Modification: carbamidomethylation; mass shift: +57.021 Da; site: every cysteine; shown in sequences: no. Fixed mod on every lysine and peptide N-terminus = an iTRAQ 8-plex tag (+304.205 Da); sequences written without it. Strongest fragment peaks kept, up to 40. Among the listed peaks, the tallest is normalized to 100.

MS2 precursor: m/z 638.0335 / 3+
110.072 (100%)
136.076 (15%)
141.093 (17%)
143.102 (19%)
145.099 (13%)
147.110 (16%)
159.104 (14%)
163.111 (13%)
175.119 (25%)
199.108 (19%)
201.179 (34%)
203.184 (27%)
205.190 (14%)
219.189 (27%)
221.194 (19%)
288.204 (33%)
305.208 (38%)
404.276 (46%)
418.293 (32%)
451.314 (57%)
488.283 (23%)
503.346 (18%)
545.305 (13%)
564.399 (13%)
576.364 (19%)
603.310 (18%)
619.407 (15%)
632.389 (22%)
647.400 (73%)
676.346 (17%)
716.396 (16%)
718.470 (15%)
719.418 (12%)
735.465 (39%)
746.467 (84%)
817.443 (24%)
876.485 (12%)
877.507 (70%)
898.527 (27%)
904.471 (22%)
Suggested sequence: LTGAVMHYGNLK, near certain
PTMs: only the fixed ones | Elemental formula: C72[13C]14H142N22[15N]2O22S | Explained intensity: 49% | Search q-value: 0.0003 | Order taken from the database: T2-G3, G9-N10
Interpreted peaks:
110.072 (100%) <Imm-H>
136.076 (15%) <Imm-Y>
141.093 (17%) <?>
143.102 (19%) <?>
145.099 (13%) <?>
147.110 (16%) <?>
159.104 (14%) <?>
163.111 (13%) <?>
175.119 (25%) <?>
199.108 (19%) <?>
201.179 (34%) <?>
203.184 (27%) <?>
205.190 (14%) <?>
219.189 (27%) <?>
221.194 (19%) <?>
288.204 (33%) <?>
305.208 (38%) <?>
404.276 (46%) <?>
418.293 (32%) <b1>
451.314 (57%) <y1>
488.283 (23%) <?>
503.346 (18%) <?>
545.305 (13%) <?>
564.399 (13%) <y2>
576.364 (19%) <b3>
603.310 (18%) <?>
619.407 (15%) <a4>
632.389 (22%) <?>
647.400 (73%) <b4>
676.346 (17%) <?>
716.396 (16%) <?>
718.470 (15%) <a5>
719.418 (12%) <?>
735.465 (39%) <y4>
746.467 (84%) <b5>
817.443 (24%) <?>
876.485 (12%) <?>
877.507 (70%) <b6>
898.527 (27%) <y5>
904.471 (22%) <?>

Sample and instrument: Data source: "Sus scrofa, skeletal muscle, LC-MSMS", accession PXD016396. The origin of the sample is Sus scrofa domesticus. The sample: run type: fraction series; strain: Duroc x Landrace x Large White crossbred; material: longissimus dorsi skeletal muscle; multiplexed diets: control (1.31% lysine), lysine deficiency (0.83% lysine), lysine rescue, pooled reference; fraction: 8. For digestion, trypsin was used. Instrument = Orbitrap Fusion; fragmentation = HCD.